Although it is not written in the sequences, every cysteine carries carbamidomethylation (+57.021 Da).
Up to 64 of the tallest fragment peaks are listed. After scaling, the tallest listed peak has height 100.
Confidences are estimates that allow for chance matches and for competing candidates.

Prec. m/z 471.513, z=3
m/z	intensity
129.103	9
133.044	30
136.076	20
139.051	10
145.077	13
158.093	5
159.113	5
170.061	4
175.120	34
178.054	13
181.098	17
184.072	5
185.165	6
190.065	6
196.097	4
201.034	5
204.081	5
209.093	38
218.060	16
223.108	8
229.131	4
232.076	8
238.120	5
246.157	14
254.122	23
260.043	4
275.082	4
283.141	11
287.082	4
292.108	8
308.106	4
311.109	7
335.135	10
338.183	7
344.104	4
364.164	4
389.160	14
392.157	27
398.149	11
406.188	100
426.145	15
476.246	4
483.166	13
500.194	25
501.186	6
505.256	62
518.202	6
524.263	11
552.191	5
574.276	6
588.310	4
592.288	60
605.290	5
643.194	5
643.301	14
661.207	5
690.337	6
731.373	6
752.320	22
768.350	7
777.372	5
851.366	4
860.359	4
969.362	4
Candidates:
#1 EPGCGCCSVCAR, 99%
Modified residues: only the fixed ones | Elemental formula: C51H85N19O20S4 | From protein: Insulin-like growth factor-binding protein 2 (IGFBP2, P18065) | Taxon: Homo sapiens | Observed mass: 1411.517 Da | Order not shown by the fragments: E1-C6
Peak identities:
ion	m/z
y3	406.188
y4	505.256
y5	592.288
b2-H2O	209.093
y1	175.120
C(cam) immonium	133.044
y6	752.320
int(GC)	218.060
b4-H2O	426.145
y2	246.157
y3-NH3	389.160
b5-H2O	483.166
int(CA)	232.076
int(GC-CO)	190.065
y5-H2O	574.276
y1-NH3	158.093
b6-H2O	643.194
b6	661.207
int(CA-CO)	204.081
int(GCG)	275.082
y2-NH3	229.131

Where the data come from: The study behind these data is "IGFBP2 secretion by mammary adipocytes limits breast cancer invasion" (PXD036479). Organism: Homo sapiens. Protein cleavage by trypsin. Instrument: Q Exactive HF (fragmentation by HCD).